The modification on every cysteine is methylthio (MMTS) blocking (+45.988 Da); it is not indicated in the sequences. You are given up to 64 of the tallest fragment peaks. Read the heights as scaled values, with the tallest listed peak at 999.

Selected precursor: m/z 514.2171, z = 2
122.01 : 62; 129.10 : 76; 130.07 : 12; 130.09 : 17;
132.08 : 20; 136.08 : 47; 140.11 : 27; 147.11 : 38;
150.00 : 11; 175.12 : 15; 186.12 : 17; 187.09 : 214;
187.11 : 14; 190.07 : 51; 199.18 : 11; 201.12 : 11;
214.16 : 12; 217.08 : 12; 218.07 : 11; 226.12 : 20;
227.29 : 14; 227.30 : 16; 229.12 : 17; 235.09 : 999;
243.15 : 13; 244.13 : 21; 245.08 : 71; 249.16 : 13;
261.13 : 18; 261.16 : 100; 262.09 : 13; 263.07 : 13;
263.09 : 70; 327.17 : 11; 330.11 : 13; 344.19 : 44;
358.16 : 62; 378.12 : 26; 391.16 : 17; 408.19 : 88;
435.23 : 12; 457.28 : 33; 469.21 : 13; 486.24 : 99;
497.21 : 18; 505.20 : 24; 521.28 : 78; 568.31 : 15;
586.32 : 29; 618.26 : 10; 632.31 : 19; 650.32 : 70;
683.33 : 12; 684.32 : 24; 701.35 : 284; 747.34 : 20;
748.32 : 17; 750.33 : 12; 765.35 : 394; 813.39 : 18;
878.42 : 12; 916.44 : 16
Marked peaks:
147.11 → y1
261.16 → y2
408.19 → y3
521.28 → y4
650.32 → y5
765.35 → y6
878.42 → y7
263.09 → b2
378.12 → b3
129.10 → y1-H2O
130.09 → y1-NH3
243.15 → y2-H2O
244.13 → y2-NH3
344.19 → y3-CH4SO
391.16 → y3-NH3
457.28 → y4-CH4SO
586.32 → y5-CH4SO
632.31 → y5-H2O
701.35 → y6-CH4SO
747.34 → y6-H2O
748.32 → y6-NH3
245.08 → b2-H2O
122.01 → a1
235.09 → a2
201.12 → internal ID-CO
229.12 → internal ID
261.13 → internal LM[Oxidation]
262.09 → internal M[Oxidation]N
358.16 → internal IDE
505.20 → internal DELM[Oxidation]
Suggested sequence: CIDELM[Oxidation]NK, almost certain
Modifications: oxidation on M6
Elemental formula: C40H70N10O15S3
Bond coverage: 7 of 7
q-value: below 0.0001
Precursor neutral mass: 1026.420 Da
Order not fixed by the main ion series: none

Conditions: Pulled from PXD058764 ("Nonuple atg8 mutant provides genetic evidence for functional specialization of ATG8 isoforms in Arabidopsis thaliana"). The sample under study is from Arabidopsis thaliana. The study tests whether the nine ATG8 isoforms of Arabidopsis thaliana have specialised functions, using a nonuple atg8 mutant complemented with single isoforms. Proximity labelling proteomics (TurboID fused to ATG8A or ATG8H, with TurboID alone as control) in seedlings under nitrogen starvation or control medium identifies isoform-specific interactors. Sample conditions: strain: Col-0; material: seedlings, 7-day-old; extract: streptavidin pull-down of biotinylated proteins, on-bead trypsin digest. The digest was prepared with trypsin. Instrument used: Orbitrap Exploris 480. Fragmentation used: HCD.